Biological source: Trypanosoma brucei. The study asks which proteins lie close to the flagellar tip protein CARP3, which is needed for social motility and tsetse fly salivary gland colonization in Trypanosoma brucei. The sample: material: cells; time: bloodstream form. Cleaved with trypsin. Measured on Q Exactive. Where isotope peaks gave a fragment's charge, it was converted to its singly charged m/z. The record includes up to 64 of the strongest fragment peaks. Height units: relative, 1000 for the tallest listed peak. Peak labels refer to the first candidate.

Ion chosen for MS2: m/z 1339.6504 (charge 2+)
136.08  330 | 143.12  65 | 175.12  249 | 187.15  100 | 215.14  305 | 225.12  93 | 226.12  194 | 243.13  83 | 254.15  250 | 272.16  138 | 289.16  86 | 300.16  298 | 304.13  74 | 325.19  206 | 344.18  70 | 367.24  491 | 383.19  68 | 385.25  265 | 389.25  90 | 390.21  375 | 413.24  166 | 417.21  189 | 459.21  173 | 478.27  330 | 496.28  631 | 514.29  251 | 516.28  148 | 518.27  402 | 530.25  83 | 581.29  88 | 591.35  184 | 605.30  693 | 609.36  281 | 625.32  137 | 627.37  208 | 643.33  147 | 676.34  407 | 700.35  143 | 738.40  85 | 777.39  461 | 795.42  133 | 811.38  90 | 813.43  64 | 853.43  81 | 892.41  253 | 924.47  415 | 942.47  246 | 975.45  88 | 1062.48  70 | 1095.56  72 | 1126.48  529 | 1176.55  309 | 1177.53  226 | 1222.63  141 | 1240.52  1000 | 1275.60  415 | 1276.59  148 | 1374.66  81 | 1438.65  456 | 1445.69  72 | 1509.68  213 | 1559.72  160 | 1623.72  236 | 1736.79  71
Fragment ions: 175.12 y1 +R | 289.16 y2 +N | 390.21 y3 +T | 518.27 y4 +Q | 605.30 y5 +S | 676.34 y6 +A | 777.39 y7 +T | 892.41 y8 +D | 1126.48 y10 +SM[+15.9949] | 1240.52 y11 +N | 1438.65 y13 +VV | 1509.68 y14 +A | 243.13 b2 +EL | 300.16 b3 +G | 413.24 b4 +I | 514.29 b5 +T | 627.37 b6 +L | 942.47 b9 +EDA | 975.45 y9-64 | 1062.48 y10-64 | 1374.66 y13-64 | 225.12 b2-18 | 496.28 b5-18 | 609.36 b6-18 | 738.40 b7-18 | 853.43 b8-18 | 924.47 b9-18 | 1222.63 b12-18 | 215.14 a2 | 272.16 a3 | 385.25 a4 | 344.18 TLE internal | 459.21 TLED internal
Interpretation: ELGITLEDALNAVVNSM[+15.9949]DTASQTNR (confidence 0.99)
Modified residues: oxidation on M17
Formula: C109H184N32O44S
Mass error: -0.1 ppm
Cleavages seen: 18 of 24
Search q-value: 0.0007
Protein match: Cilia- and flagella-associated protein 36 (Tb10.70.1130, Q38B23)
Location: 65-89
Organism: Trypanosoma brucei
Measured neutral mass: 2677.286 Da
Residues whose order the peaks leave open: E1-L2, E7-A9, L10-N11, S16-M17